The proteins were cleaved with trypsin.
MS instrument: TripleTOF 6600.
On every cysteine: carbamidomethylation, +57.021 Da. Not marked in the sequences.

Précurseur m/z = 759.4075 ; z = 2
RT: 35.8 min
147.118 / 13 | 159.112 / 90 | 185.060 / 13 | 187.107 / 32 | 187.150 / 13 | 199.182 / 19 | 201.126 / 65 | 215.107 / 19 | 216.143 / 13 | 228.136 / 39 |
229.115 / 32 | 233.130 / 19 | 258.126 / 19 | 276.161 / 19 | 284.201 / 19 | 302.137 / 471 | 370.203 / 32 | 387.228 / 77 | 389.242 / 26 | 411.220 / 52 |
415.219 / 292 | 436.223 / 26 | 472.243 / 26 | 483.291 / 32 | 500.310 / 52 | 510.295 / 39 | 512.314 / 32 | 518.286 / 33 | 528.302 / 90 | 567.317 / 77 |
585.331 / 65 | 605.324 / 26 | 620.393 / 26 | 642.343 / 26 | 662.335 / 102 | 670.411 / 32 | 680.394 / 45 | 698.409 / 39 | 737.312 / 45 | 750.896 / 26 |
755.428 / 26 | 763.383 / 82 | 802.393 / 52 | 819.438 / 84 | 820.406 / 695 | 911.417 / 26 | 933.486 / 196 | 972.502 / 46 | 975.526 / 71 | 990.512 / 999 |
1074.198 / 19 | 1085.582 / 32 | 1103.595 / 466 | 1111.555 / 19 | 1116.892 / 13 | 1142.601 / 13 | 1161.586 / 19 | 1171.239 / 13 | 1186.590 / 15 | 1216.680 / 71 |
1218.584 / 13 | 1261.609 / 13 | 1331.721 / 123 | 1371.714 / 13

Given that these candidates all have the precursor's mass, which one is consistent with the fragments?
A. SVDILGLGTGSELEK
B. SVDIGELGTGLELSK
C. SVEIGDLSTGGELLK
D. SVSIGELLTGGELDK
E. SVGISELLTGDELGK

A

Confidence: firm
Ion assignments:
a2: 159.112
b2: 187.107
internal-GLG: 228.136
y2: 276.161
b3: 302.137
y3: 389.242
b4: 415.219
a5: 500.310
b5-H2O: 510.295
y4: 518.286
b5: 528.302
b6-H2O: 567.317
b6: 585.331
y5: 605.324
y6: 662.335
a7: 670.411
b7-H2O: 680.394
b7: 698.409
precursor-NH3^2+: 750.896
b8: 755.428
y7: 763.383
y8-H2O: 802.393
y8: 820.406
y9: 933.486
y10-H2O: 972.502
y10: 990.512
y11-H2O: 1085.582
y11: 1103.595
b12-H2O: 1111.555
y12: 1216.680
y13: 1331.721
b14: 1371.714